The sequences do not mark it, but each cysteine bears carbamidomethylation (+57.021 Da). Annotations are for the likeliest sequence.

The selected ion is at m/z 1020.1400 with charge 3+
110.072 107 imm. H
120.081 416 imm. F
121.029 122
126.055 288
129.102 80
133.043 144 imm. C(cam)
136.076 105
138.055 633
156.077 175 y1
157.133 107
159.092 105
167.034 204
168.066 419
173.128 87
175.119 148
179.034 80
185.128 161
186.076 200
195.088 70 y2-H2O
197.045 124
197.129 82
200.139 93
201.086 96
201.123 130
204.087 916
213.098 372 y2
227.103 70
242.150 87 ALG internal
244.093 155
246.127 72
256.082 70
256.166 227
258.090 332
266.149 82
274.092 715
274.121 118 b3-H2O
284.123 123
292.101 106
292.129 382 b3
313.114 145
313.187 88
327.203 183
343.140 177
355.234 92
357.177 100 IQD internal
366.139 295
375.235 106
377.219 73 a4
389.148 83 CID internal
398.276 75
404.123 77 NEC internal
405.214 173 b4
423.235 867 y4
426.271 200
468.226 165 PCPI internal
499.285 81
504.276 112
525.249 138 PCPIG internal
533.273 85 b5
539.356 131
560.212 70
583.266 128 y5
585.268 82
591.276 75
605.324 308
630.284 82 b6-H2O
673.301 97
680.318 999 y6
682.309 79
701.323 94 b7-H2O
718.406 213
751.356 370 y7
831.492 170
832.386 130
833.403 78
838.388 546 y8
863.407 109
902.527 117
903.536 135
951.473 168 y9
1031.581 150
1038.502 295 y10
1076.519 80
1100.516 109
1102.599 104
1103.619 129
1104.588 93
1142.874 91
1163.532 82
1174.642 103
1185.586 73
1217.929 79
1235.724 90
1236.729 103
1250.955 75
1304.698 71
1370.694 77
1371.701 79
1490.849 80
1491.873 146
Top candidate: SGFIQDALGNCIDINECLSISAPCPIGH
Chance of being right: 90%
Competing matches: nothing close
Modified residues: only the fixed ones; Elemental formula: C129H204N36O44S3; Theoretical neutral mass: 3057.3994 Da; Protein match: Fibulin-1 (FBLN1, P23142); Residues: 296-323; Species: Homo sapiens; Neutral mass: 3057.398 Da; Order taken from the database: S1-F3, D6-L18, P25-I26

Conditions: Sample origin: Homo sapiens. The sample: material: cerebrospinal fluid; method: label-free nanoLC-MS/MS, Q Exactive DDA Top12. Ions fragmented via HCD.